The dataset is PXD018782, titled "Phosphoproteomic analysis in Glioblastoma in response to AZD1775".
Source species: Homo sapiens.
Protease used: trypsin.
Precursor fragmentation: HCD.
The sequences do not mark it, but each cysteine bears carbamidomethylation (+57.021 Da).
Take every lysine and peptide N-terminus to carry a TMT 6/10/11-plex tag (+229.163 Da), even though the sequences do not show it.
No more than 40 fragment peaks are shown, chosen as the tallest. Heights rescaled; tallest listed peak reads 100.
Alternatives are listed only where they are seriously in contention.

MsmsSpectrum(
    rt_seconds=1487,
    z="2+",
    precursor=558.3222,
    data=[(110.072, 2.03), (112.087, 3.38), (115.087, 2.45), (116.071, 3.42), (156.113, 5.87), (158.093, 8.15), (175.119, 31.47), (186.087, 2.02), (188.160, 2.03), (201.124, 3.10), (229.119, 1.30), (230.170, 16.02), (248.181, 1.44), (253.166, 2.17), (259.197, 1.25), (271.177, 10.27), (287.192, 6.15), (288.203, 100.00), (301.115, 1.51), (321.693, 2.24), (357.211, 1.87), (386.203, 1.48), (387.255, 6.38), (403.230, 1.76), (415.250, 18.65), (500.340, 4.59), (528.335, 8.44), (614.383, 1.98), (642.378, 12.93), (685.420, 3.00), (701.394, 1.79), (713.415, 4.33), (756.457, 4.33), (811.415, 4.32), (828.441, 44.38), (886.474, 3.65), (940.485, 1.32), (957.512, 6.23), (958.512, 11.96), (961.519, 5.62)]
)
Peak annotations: 175.119 is y_1 +R | 288.203 is y_2 +L | 403.230 is y_3 +D | 701.394 is y_6 +LNA | 415.250 is b_2 +AN | 528.335 is b_3 +L | 642.378 is b_4 +N | 713.415 is b_5 +A | 828.441 is b_6 +D | 158.093 is y_1-NH3 | 271.177 is y_2-NH3 | 386.203 is y_3-NH3 | 811.415 is b_6-NH3 | 387.255 is a_2 | 500.340 is a_3 | 614.383 is a_4 | 685.420 is a_5 | 186.087 is int NA | 201.124 is int DL-CO | 229.119 is int DL | 301.115 is int NAD | 112.087 is immonium R-NH3 | 230.170 is intact tag
Best candidate: ANLNADLR
ID confidence: favoured